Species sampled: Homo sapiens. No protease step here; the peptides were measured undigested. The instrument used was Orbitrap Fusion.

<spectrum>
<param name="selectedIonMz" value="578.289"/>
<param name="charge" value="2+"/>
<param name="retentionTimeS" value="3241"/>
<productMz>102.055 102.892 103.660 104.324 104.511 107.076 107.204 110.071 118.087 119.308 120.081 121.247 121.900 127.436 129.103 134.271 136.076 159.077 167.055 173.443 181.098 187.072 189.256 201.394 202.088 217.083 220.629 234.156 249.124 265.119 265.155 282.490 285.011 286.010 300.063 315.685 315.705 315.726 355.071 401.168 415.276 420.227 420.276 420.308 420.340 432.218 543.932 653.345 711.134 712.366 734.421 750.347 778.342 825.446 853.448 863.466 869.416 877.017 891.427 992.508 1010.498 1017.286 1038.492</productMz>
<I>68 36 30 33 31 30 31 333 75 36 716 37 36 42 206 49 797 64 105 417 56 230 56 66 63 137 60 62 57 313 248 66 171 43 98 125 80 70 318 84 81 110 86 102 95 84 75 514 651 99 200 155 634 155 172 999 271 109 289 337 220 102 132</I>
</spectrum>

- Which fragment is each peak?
  y7: 863.47
imm Y: 136.08
imm F: 120.08
b6: 778.34
y8: 992.51
a2: 265.12
b7: 891.43
y2: 265.16
a8: 1010.50
y6: 734.42
a6: 750.35
b8: 1038.49
y1: 118.09
imm E: 102.06

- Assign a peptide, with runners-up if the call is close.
  #1 YEEAREIFV (confidence 99%)

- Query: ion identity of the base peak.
  Ion y7 is the peak at m/z 863.466: the last 7 residues (EAREIFV), charge 1+.